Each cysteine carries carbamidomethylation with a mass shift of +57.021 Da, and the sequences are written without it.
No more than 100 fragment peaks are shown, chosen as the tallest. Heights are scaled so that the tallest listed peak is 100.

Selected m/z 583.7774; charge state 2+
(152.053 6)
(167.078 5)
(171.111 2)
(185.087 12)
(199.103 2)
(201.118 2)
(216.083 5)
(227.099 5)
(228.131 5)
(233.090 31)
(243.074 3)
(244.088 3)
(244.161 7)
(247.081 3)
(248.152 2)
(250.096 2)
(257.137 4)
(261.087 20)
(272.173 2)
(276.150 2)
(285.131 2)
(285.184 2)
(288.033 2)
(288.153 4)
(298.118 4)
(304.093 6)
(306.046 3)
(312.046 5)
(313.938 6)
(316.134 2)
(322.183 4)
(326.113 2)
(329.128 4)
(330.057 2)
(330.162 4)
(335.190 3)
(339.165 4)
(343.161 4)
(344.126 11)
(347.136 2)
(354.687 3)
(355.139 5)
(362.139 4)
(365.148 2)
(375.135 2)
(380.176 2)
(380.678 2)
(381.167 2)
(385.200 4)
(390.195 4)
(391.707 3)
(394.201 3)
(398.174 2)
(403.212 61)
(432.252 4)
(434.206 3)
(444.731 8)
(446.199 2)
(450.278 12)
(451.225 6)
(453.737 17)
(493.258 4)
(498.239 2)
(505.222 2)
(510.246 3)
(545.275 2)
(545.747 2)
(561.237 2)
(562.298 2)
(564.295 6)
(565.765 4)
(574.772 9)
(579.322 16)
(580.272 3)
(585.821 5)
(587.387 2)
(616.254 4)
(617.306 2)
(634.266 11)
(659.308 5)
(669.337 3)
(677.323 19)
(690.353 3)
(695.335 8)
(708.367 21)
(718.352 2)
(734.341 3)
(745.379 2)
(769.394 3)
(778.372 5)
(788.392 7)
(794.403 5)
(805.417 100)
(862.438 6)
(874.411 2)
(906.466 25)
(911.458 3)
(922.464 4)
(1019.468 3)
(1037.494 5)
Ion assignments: 805.417 [y6], 403.212 [y6^2], 906.466 [y7], 708.367 [y5], 261.087 [b2], 453.737 [y7^2], 579.322 [y4], 450.278 [y3], 344.126 [b3-H2O], 574.772 [precursor-H2O^2], 444.731 [y7-H2O^2], 788.392 [y6-NH3], 1037.494 [y8], 659.308 [int(PEEFR)], 362.139 [b3], 354.687 [y5^2], 690.353 [y5-H2O], 510.246 [y8-H2O^2], 394.201 [y6-H2O^2], 562.298 [y4-NH3]
Best hit: EMTPEEFRK
Match confidence: 99%
Alternative assignments: none
Modifications: none | Chemical formula: C50H79N13O17S | Calculated mass: 1165.5438 Da | Error: -3.0 ppm | Intensity explained: 51% | Protein match: Internal virion protein (gp36, A9J7C3) | Location: 126-134 | Taxon: Pseudomonas phage

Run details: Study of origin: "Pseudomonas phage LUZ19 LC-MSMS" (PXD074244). The biological source of the sample is Pseudomonas phage LUZ19. Protease: trypsin. The mass spectrometer was impact II.